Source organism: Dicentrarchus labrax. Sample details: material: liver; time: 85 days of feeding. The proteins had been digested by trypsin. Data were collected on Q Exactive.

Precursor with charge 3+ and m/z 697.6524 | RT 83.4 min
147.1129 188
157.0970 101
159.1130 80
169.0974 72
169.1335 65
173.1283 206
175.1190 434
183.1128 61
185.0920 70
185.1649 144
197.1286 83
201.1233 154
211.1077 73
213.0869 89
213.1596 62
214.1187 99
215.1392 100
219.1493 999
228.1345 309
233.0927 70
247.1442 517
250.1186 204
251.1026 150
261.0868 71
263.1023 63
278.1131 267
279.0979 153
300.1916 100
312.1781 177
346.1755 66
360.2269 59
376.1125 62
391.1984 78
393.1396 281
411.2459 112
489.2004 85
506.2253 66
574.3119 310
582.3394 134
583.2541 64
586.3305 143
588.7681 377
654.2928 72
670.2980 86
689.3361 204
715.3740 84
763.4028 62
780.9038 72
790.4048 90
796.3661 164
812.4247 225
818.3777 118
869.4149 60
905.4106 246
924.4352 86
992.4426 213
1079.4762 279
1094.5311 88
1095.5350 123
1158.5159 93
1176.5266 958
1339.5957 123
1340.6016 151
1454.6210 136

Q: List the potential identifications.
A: FVINYDYPSSSEDYVHR
P(correct): 99%

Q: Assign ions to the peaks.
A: 157.10 int. PS-CO | 175.12 y1 | 185.09 int. PS | 185.16 int. VI-CO | 213.16 int. VI | 219.15 a2 | 228.13 int. IN | 247.14 b2 | 250.12 int. NY-CO | 251.10 int. YD-CO | 278.11 int. NY | 279.10 int. YD | 312.18 y2 | 360.23 b3 | 391.20 int. INY | 393.14 int. NYD | 411.25 y3 | 506.23 int. INYD | 574.31 y4 | 588.77 y10++ | 670.30 y11++ | 689.34 y5 | 818.38 y6 | 905.41 y7 | 992.44 y8 | 1079.48 y9 | 1158.52 y10-H2O | 1176.53 y10 | 1339.60 y11 | 1340.60 y11 13C | 1454.62 y12

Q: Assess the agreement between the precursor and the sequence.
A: Error -1.3 ppm vs. calculated m/z 697.6533.

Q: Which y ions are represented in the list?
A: y1, y2, y3, y4, y5, y6, y7, y8, y9, y10, y11 and y12.

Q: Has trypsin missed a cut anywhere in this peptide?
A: None.